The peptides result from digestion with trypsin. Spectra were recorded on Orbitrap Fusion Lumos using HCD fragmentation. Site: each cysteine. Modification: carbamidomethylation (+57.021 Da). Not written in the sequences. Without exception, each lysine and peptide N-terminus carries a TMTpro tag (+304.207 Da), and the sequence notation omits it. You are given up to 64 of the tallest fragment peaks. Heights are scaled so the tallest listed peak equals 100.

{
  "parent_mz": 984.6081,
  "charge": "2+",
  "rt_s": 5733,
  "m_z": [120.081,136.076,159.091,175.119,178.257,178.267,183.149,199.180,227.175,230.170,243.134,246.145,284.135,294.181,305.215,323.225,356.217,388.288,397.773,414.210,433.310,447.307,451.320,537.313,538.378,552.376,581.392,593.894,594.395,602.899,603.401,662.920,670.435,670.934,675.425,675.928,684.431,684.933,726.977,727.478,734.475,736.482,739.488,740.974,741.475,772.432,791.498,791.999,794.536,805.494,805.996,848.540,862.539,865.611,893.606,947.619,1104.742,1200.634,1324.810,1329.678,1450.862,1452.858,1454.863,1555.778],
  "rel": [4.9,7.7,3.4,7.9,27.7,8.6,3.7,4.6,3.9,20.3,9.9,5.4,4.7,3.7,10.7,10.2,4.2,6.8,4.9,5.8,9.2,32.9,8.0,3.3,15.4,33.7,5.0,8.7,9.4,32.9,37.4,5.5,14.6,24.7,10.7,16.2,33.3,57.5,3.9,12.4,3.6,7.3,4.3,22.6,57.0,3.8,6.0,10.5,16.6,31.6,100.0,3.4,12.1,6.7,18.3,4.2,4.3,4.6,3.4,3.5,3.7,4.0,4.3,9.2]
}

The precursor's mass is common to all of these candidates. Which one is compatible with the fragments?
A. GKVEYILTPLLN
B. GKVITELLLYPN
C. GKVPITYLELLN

Option C: GKVPITYLELLN.

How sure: 99%
Annotated peaks: {"136.076": "imm. Y", "246.145": "y2", "305.215": "whole tag", "356.217": "internal LEL", "593.894": "b6-H2O^2", "594.395": "b6-H2O^2 13C", "602.899": "b6^2", "603.401": "b6^2 13C", "675.425": "b7-H2O^2", "675.928": "b7-H2O^2 13C", "684.431": "b7^2", "740.974": "b8^2", "794.536": "b2", "805.494": "b9^2", "865.611": "a3", "893.606": "b3"}